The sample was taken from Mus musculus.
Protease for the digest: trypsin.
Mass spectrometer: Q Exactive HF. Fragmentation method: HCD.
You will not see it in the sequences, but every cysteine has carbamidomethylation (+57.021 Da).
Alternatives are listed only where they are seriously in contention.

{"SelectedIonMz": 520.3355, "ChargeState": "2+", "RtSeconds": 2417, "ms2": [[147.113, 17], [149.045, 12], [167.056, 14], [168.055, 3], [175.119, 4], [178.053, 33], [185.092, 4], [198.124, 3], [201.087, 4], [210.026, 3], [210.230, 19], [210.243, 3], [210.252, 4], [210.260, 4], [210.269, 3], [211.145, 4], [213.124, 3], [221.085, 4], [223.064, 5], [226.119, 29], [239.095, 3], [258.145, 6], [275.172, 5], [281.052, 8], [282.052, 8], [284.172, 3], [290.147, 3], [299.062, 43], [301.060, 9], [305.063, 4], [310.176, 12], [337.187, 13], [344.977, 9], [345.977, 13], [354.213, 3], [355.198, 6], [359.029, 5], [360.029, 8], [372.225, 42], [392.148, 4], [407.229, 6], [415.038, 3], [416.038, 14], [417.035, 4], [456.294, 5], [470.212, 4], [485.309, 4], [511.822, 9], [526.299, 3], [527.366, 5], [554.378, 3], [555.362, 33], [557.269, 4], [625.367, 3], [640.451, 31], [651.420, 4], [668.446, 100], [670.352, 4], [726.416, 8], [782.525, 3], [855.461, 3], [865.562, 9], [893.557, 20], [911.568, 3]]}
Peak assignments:
b6	668.45
y3	372.23
b5	555.36
a6	640.45
b8	893.56
y1	147.11
precursor-NH3(2+)	511.82
a8	865.56
y2-NH3	258.15
y3-NH3	355.20
a5	527.37
y2	275.17
b4	456.29
y4	485.31
b6-NH3	651.42
y3-H2O	354.21
Leading candidate: RVTVVLPQK
Match probability: 99%
Modifications: none
Molecular formula: C47H86N14O12
Error: +1.4 ppm
Intensity explained: 45%
Backbone bonds with an ion: 5 of 8
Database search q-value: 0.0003
Organism: Mus musculus
Neutral mass: 1038.656 Da
Residues whose order the peaks leave open: R1-V4